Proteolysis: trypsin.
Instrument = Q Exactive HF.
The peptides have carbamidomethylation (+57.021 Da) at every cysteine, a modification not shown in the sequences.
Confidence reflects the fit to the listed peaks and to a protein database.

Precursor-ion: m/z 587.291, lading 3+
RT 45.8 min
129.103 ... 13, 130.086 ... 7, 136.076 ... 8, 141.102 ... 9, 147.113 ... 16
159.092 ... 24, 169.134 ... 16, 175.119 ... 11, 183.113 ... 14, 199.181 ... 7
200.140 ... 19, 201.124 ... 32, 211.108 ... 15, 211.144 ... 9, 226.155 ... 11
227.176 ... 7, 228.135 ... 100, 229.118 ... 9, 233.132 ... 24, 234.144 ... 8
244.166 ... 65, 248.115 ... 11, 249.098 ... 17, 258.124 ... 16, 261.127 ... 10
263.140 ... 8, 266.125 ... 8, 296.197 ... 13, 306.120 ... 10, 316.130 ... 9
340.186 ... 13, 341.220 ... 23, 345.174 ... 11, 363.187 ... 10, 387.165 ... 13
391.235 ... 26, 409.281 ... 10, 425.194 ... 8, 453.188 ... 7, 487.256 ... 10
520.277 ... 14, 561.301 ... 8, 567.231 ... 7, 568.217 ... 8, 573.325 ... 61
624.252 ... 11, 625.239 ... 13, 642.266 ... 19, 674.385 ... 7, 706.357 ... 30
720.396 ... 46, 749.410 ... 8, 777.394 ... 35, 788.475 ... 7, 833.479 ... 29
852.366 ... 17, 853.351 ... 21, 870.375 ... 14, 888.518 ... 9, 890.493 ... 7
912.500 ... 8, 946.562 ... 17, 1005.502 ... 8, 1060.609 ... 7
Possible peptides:
1) QHGFDGIDIAWEFPK - 0.99
Modifications: none; Molecular formula: C83H114N20O23; Theoretical neutral mass: 1758.8366 Da; Explained intensity: 40%; Bonds covered: 10 of 14; Stretches of unproven order: Q1-H2, G3-G6
Fragment annotation: 244.166 y2, 777.394 y6, 706.357 y5, 391.235 y3, 159.092 imm(W), 853.351 b8-NH3, 642.266 b6, 249.098 b2-NH3, 852.366 b8-H2O, 147.113 y1, 520.277 y4, 870.375 b8, 625.239 b6-NH3, 387.165 int(AWE), 129.103 y1-H2O, 248.115 b2-H2O, 624.252 b6-H2O, 226.155 y2-H2O, 306.120 b3-NH3, 1005.502 y8, 266.125 b2, 568.217 b5-NH3, 567.231 b5-H2O, 130.086 y1-NH3, 453.188 b4-NH3
Likely also present: INIIFPLESK/2 at m/z 587.35, with 228.135 b2, 234.144 y2, 341.220 b3, 363.187 y3, 573.325 y5, 720.396 y6, 833.479 y7, 946.562 y8, 1060.609 y9